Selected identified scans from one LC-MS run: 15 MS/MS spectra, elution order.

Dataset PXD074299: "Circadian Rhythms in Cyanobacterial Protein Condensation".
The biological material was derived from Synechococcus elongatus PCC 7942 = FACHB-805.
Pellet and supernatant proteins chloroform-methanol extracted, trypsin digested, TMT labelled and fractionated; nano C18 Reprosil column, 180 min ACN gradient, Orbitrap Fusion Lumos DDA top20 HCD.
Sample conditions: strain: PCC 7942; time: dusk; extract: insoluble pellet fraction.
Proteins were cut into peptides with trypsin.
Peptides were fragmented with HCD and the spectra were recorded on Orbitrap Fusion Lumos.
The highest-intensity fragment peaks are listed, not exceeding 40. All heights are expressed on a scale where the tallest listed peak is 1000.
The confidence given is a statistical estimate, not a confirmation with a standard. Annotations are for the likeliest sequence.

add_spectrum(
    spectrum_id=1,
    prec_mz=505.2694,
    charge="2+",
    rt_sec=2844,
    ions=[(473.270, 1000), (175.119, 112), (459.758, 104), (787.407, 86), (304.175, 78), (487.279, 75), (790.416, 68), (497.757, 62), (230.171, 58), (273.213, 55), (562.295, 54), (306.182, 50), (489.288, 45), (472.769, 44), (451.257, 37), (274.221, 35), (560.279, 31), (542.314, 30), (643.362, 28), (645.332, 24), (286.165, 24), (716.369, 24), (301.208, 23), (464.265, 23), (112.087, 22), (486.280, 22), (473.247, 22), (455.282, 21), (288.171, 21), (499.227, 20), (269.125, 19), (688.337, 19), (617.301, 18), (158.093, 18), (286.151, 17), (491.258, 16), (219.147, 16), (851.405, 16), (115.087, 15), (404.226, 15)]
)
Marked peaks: p-CH4SO^2 at 473.27; y1 at 175.12; cleaved tag at 230.17; a1 at 273.21; y5 at 562.30; b4-CH4SO at 542.31; b5-CH4SO at 643.36; y6-CH4SO at 645.33; b1 at 301.21; imm(R-NH3) at 112.09; y4-H2O at 473.25; b3-CH4SO at 455.28; y1-NH3 at 158.09; y2-NH3 at 286.15; y4 at 491.26; y3 at 404.23
Peptide call: [TMT6plex]-AM[Oxidation]ASTQR (fairly high)
Calculated monoisotopic mass: 1008.5225 Da

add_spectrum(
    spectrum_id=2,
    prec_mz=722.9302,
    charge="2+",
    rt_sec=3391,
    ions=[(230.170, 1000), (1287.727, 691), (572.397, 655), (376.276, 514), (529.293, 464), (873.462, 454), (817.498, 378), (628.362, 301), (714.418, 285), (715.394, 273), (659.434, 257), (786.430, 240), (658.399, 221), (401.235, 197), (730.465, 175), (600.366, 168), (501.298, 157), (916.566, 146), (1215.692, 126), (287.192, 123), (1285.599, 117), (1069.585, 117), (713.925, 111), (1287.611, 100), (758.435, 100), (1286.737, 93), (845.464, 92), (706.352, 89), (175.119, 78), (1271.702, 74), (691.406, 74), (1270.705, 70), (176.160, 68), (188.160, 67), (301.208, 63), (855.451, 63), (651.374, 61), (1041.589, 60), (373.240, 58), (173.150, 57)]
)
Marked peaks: cleaved tag at 230.17; y3 at 572.40; y1 at 376.28; b3 at 529.29; b7 at 873.46; y6 at 817.50; b4 at 628.36; p-NH3^2 at 714.42; b5 at 715.39; y4 at 659.43; b6 at 786.43; b2 at 401.24; y5 at 730.47; a4 at 600.37; a3 at 501.30; y7 at 916.57; b1 at 287.19; b9 at 1069.59; p-H2O^2 at 713.93; a6 at 758.44; a7 at 845.46; b7-H2O at 855.45; a9 at 1041.59; a2 at 373.24
Peptide call: [TMT6plex]-GNQVSASPVK[TMT6plex] (high)
Calculated monoisotopic mass: 1443.8451 Da

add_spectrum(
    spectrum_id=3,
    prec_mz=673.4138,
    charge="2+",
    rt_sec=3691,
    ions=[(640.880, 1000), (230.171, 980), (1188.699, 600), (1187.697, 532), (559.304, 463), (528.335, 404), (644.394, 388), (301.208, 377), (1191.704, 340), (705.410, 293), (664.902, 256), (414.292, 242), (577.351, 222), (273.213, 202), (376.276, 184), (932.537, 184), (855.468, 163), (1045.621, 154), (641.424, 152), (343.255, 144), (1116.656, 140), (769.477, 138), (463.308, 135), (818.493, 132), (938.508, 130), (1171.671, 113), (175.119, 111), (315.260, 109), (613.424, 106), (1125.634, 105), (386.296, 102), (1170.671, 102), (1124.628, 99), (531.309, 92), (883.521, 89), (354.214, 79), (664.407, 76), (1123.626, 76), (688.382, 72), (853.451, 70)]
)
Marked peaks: cleaved tag at 230.17; b3 at 528.34; b1 at 301.21; y4 at 705.41; p-NH3^2 at 664.90; b2 at 414.29; y3 at 577.35; a1 at 273.21; y1 at 376.28; y6 at 932.54; y7 at 1045.62; b4 at 641.42; b5 at 769.48; y2 at 463.31; y5 at 818.49; a4 at 613.42; a2 at 386.30; b6 at 883.52; p-H2O^2 at 664.41; y4-NH3 at 688.38
Peptide call: [TMT6plex]-ALNIQNSK[TMT6plex] (high)
Calculated monoisotopic mass: 1344.8131 Da

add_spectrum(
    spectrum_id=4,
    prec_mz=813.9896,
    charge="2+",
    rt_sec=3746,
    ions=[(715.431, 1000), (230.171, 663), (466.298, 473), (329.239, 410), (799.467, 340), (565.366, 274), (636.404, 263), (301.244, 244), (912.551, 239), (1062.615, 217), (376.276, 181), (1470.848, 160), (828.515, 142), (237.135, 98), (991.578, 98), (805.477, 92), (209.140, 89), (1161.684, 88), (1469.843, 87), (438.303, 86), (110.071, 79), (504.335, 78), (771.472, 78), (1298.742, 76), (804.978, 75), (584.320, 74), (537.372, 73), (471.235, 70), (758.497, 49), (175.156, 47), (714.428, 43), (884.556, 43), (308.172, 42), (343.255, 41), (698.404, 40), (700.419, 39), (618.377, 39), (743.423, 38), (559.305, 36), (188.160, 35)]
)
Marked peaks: y4 at 715.43; cleaved tag at 230.17; b2 at 466.30; b1 at 329.24; b5 at 799.47; b3 at 565.37; b4 at 636.40; a1 at 301.24; b6 at 912.55; y7 at 1062.62; y1 at 376.28; y5 at 828.52; internal HV at 237.14; y6 at 991.58; p-NH3^2 at 805.48; internal HV-CO at 209.14; y8 at 1161.68; a2 at 438.30; imm(H) at 110.07; y2 at 504.34; a5 at 771.47; y9 at 1298.74; p-H2O^2 at 804.98; a3 at 537.37; internal HVAY at 471.24; a6 at 884.56; internal HVA at 308.17; y4-NH3 at 698.40; y3 at 618.38
Peptide call: [TMT6plex]-VHVAYIPNQK[TMT6plex] (high)
Calculated monoisotopic mass: 1625.9659 Da

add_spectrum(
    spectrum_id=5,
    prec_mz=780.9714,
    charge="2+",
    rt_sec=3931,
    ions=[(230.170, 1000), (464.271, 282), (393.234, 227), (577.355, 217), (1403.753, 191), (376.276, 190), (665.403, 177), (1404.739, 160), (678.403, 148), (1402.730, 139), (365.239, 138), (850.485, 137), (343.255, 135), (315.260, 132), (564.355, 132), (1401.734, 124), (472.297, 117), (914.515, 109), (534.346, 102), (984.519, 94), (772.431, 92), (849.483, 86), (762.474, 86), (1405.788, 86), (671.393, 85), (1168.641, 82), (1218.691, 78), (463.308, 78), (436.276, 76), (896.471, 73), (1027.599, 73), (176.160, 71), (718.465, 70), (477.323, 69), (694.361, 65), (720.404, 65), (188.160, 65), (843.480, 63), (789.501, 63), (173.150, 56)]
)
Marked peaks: cleaved tag at 230.17; y1 at 376.28; b1 at 343.26; a1 at 315.26; b2 at 472.30; b7 at 914.52; y3 at 534.35; b4 at 671.39; b10-NH3 at 1168.64; y10 at 1218.69; y2 at 463.31; b8 at 1027.60; y5 at 718.47; b6 at 843.48; y6 at 789.50
Peptide call: [TMT6plex]-IEAQTAAIASK[TMT6plex] (high)
Calculated monoisotopic mass: 1559.9289 Da

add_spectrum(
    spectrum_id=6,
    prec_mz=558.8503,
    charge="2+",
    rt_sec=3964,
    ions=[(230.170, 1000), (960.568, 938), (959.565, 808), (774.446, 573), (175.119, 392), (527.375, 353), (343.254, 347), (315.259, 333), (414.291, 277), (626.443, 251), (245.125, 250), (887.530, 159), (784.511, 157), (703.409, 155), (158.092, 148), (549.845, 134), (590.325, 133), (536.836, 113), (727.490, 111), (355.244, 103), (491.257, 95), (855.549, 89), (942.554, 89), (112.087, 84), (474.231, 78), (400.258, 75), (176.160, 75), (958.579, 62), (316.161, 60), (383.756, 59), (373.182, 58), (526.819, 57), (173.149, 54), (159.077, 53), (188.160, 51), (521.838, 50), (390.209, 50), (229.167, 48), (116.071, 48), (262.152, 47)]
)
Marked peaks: cleaved tag at 230.17; y8 at 774.45; y1 at 175.12; b3 at 527.38; b1 at 343.25; a1 at 315.26; b2 at 414.29; b4 at 626.44; y2-NH3 at 245.13; b6 at 784.51; y7 at 703.41; y1-NH3 at 158.09; p-H2O^2 at 549.85; y6 at 590.33; b5 at 727.49; y5 at 491.26; b7 at 855.55; imm(R-NH3) at 112.09; y5-NH3 at 474.23; y3-NH3 at 316.16; y4-NH3 at 373.18; internal TG at 159.08; y4 at 390.21; y2 at 262.15
Peptide call: [TMT6plex]-IALVTGASR (high)
Calculated monoisotopic mass: 1115.6865 Da

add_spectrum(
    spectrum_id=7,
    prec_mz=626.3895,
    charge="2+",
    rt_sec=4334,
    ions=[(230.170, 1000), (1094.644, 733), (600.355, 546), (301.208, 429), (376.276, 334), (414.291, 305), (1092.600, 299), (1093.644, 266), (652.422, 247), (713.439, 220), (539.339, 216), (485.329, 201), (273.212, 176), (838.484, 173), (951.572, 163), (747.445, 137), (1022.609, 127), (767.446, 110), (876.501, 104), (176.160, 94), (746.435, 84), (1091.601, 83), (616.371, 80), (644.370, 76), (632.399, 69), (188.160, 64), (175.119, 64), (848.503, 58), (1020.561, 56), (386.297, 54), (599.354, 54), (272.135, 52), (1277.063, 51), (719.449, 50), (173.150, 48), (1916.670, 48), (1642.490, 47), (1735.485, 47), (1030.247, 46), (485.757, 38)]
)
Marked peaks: cleaved tag at 230.17; b4 at 600.36; b1 at 301.21; y1 at 376.28; b2 at 414.29; y3 at 652.42; b5 at 713.44; y2 at 539.34; b3 at 485.33; a1 at 273.21; y5 at 838.48; y6 at 951.57; y4 at 767.45; b6 at 876.50; a6 at 848.50; a2 at 386.30
Peptide call: [TMT6plex]-ALADLYK[TMT6plex] (high)
Calculated monoisotopic mass: 1250.7640 Da

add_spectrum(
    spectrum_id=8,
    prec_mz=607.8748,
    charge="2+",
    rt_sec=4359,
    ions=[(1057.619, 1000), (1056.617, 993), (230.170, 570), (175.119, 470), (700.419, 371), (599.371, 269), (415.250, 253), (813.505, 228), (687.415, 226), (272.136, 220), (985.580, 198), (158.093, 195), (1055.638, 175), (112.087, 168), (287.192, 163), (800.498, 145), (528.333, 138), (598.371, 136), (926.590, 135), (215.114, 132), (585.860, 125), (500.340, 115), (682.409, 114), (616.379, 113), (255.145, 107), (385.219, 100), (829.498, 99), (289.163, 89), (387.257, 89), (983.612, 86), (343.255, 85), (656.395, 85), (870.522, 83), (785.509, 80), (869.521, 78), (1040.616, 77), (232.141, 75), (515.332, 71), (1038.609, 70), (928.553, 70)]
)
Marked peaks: cleaved tag at 230.17; y1 at 175.12; b5 at 700.42; b4 at 599.37; b2 at 415.25; b6 at 813.51; y7 at 687.42; y3-NH3 at 272.14; y1-NH3 at 158.09; imm(R-NH3) at 112.09; b1 at 287.19; y8 at 800.50; b3 at 528.33; y6-H2O at 598.37; b7 at 926.59; y2-NH3 at 215.11; a3 at 500.34; b5-H2O at 682.41; y6 at 616.38; y4-NH3 at 385.22; y3 at 289.16; a2 at 387.26; b8 at 983.61; a6 at 785.51; y2 at 232.14; y5 at 515.33; y9 at 928.55
Peptide call: [TMT6plex]-GQIATLLGGR (high)
Calculated monoisotopic mass: 1213.7346 Da

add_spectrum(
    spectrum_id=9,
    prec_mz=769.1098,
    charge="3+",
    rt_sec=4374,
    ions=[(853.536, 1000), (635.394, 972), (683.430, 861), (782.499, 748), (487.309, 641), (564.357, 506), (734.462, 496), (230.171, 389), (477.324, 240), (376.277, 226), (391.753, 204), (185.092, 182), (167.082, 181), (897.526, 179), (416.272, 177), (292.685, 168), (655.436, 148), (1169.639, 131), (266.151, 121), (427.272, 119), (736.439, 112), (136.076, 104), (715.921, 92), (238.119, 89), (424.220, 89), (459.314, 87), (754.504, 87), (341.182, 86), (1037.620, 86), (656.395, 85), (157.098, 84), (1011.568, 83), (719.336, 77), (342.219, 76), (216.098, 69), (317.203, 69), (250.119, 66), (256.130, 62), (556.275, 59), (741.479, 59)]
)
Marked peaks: b7 at 853.54; y4 at 635.39; b5 at 683.43; b6 at 782.50; b3 at 487.31; y3 at 564.36; y5 at 734.46; cleaved tag at 230.17; y2 at 477.32; y1 at 376.28; internal PS at 185.09; internal PS-H2O at 167.08; y6 at 897.53; b2 at 416.27; a5 at 655.44; y9 at 1169.64; imm(Y) at 136.08; internal APS-H2O at 238.12; a3 at 459.31; a6 at 754.50; internal PSVG at 341.18; b9 at 1037.62; internal VG at 157.10; y7 at 1011.57; internal TN at 216.10; b1 at 317.20; internal APS at 256.13; internal PSVGTN at 556.28
Peptide call: [TMT6plex]-SVAPVVAPSVGTNYVASTK[TMT6plex] (high)
Calculated monoisotopic mass: 2304.3095 Da

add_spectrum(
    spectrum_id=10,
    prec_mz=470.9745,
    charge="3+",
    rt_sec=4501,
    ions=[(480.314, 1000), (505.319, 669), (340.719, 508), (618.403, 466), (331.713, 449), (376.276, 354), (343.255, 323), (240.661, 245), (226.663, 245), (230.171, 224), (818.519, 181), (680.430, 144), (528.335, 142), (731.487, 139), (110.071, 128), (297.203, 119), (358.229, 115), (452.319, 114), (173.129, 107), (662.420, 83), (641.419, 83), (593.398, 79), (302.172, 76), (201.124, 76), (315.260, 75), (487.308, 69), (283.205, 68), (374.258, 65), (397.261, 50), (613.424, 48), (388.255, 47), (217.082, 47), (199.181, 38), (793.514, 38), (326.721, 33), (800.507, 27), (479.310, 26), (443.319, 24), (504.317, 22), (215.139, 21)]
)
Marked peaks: b2 at 480.31; y2 at 505.32; b4^2 at 340.72; y3 at 618.40; b4-H2O^2 at 331.71; y1 at 376.28; b1 at 343.26; b2^2 at 240.66; cleaved tag at 230.17; y5 at 818.52; b4 at 680.43; y4 at 731.49; imm(H) at 110.07; b3^2 at 297.20; a2 at 452.32; internal IS-CO at 173.13; b4-H2O at 662.42; b3 at 593.40; internal IS at 201.12; a1 at 315.26; y2-H2O at 487.31; b5^2 at 397.26; b5-H2O^2 at 388.26; b5 at 793.51; y5-H2O at 800.51
Peptide call: [TMT6plex]-LHISLLEK[TMT6plex] (high)
Calculated monoisotopic mass: 1409.9012 Da

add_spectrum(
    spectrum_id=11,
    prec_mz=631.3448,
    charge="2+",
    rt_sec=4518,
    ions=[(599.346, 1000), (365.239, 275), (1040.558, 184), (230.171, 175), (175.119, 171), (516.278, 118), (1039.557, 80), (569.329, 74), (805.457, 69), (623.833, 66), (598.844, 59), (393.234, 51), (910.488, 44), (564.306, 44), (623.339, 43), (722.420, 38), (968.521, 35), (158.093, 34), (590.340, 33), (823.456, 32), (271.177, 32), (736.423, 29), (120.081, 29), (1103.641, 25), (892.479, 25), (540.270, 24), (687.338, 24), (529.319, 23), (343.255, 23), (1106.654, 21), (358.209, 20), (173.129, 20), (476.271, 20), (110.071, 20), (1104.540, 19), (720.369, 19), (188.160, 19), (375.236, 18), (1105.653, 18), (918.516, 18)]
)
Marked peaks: p-CH4SO^2 at 599.35; a1 at 365.24; cleaved tag at 230.17; y1 at 175.12; y7-CH4SO at 805.46; b1 at 393.23; b6-CH4SO at 910.49; b3-CH4SO at 623.34; y6 at 722.42; y1-NH3 at 158.09; b5-CH4SO at 823.46; y2-NH3 at 271.18; b4-CH4SO at 736.42; imm(F) at 120.08; b2 at 540.27; b3 at 687.34; y3-NH3 at 358.21; b2-CH4SO at 476.27; y3 at 375.24
Peptide call: [TMT6plex]-YM[Oxidation]FLSSIR (high)
Calculated monoisotopic mass: 1260.6739 Da

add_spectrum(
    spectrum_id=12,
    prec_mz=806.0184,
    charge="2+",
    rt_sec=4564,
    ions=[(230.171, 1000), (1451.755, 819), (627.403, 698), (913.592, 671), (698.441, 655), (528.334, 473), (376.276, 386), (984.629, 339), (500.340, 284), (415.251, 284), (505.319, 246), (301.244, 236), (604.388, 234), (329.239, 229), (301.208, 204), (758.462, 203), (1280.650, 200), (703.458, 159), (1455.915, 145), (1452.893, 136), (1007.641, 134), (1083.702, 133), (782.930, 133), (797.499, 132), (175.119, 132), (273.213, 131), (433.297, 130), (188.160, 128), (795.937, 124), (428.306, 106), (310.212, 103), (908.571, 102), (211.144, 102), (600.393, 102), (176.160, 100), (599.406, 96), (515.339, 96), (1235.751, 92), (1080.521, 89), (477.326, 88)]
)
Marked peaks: cleaved tag at 230.17; b4 at 627.40; y6 at 913.59; b5 at 698.44; b3 at 528.33; y1 at 376.28; y7 at 984.63; a3 at 500.34; b2 at 415.25; y2 at 505.32; y3 at 604.39; b1 at 301.21; y4 at 703.46; b8 at 1007.64; y8 at 1083.70; p-NH3^2 at 797.50; a1 at 273.21; internal PIV at 310.21; b7 at 908.57; internal PI at 211.14; a4 at 599.41; b10 at 1235.75
Peptide call: [TMT6plex]-ANLVAPIVVEK[TMT6plex] (high)
Calculated monoisotopic mass: 1610.0173 Da

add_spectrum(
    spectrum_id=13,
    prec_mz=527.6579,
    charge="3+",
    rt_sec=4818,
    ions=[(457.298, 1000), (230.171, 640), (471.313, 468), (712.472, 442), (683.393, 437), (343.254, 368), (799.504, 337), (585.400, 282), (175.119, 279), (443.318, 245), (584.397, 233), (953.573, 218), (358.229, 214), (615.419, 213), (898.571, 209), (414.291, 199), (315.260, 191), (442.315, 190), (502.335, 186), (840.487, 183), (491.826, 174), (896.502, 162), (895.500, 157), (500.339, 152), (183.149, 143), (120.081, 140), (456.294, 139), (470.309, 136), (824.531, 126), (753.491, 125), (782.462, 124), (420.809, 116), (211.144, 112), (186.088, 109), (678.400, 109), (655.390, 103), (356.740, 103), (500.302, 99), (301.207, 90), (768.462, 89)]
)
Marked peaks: b2 at 457.30; cleaved tag at 230.17; y6 at 712.47; b4 at 683.39; b1 at 343.25; y7 at 799.50; y1 at 175.12; y5 at 615.42; y8 at 898.57; a1 at 315.26; y4 at 502.34; internal PL-CO at 183.15; b5 at 782.46; internal PL at 211.14; a4 at 655.39; y6^2 at 356.74
Peptide call: [TMT6plex]-INPEVSPLLTIR (high)
Calculated monoisotopic mass: 1579.9500 Da

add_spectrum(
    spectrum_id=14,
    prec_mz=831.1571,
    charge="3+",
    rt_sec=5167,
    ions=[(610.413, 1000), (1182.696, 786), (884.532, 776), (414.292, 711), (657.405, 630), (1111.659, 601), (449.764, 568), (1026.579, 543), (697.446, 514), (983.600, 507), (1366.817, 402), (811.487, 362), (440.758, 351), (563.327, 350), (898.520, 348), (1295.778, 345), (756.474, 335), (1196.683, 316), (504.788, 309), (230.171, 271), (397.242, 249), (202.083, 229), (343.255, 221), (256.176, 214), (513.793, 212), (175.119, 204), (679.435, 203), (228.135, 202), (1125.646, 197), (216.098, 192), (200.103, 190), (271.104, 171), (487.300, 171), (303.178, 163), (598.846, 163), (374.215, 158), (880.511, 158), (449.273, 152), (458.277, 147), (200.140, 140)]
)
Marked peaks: b4 at 610.41; y12 at 1182.70; y9 at 884.53; b2 at 414.29; y7 at 657.41; y11 at 1111.66; b8 at 1026.58; b5 at 697.45; y10 at 983.60; y14 at 1366.82; b6 at 811.49; b7 at 898.52; y13 at 1295.78; y8 at 756.47; b10 at 1196.68; cleaved tag at 230.17; internal SN at 202.08; b1 at 343.26; y1 at 175.12; b5-H2O at 679.44; internal QV at 228.14; b9 at 1125.65; internal SQ at 216.10; internal AQ at 200.10; y5 at 487.30; y3 at 303.18; y4 at 374.22; b7-H2O at 880.51; internal QV-CO at 200.14
Peptide call: [TMT6plex]-LAPVSNSQVAIAQVQVGLLAGAR (high)
Calculated monoisotopic mass: 2490.4485 Da

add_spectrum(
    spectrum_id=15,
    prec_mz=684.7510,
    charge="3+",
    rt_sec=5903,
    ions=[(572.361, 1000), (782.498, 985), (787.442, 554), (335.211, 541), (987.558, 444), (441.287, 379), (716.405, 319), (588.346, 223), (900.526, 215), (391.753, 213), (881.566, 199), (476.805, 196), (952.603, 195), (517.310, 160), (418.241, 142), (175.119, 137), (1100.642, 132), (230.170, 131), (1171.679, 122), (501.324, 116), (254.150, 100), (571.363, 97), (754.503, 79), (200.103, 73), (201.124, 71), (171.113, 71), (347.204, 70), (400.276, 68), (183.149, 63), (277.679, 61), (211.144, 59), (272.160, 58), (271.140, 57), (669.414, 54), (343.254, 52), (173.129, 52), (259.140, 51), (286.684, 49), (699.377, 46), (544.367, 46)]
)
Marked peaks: b4 at 572.36; b6 at 782.50; y8 at 787.44; y10 at 987.56; y7 at 716.41; y6 at 588.35; y9 at 900.53; b7 at 881.57; b8 at 952.60; y5 at 517.31; y4 at 418.24; y1 at 175.12; y11 at 1100.64; cleaved tag at 230.17; y12 at 1171.68; b3 at 501.32; internal VTA-H2O at 254.15; a6 at 754.50; internal AQ at 200.10; internal VT at 201.12; internal VA at 171.11; y3 at 347.20; b2 at 400.28; internal PI-CO at 183.15; internal PI at 211.14; internal VTA at 272.16; internal AQA at 271.14; b5 at 669.41; internal VT-CO at 173.13; y2-NH3 at 259.14; y7-NH3 at 699.38; a4 at 544.37
Peptide call: [TMT6plex]-AVTAPIVALSLAQAVAATR (high)
Calculated monoisotopic mass: 2051.2306 Da